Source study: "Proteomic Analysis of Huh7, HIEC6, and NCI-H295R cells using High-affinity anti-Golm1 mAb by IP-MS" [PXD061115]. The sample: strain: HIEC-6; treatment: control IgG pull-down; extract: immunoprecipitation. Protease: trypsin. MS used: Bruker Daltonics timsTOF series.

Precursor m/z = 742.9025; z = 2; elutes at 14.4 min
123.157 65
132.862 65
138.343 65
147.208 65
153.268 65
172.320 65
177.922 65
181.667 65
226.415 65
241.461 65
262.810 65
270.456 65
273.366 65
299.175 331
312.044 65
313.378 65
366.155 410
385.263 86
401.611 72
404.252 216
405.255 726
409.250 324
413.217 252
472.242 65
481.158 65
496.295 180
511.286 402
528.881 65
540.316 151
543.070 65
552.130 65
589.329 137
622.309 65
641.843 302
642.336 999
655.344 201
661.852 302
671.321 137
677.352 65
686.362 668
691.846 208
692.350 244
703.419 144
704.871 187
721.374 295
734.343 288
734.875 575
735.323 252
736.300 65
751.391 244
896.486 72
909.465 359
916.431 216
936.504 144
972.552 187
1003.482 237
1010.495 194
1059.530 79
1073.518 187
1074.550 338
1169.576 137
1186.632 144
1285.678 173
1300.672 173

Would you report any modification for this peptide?
No modification to report.

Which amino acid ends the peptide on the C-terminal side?
Lysine (K).

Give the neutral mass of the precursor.
Result 1483.790 Da; calc: (m/z − 1.00728) × 2.

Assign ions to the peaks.
404.252 [y3], 589.329 [y5], 1186.632 [y10], 1300.672 [y11], 686.362 [y12++], 299.175 [b3], 540.316 [b5], 896.486 [b8], 641.843 [y11-H2O++], 642.336 [y11-NH3++], 677.352 [y12-H2O++], 413.217 [internal NLAN]

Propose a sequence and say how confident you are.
{"IANLQENLANKEK": 0.95}

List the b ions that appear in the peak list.
b3, b5 and b8.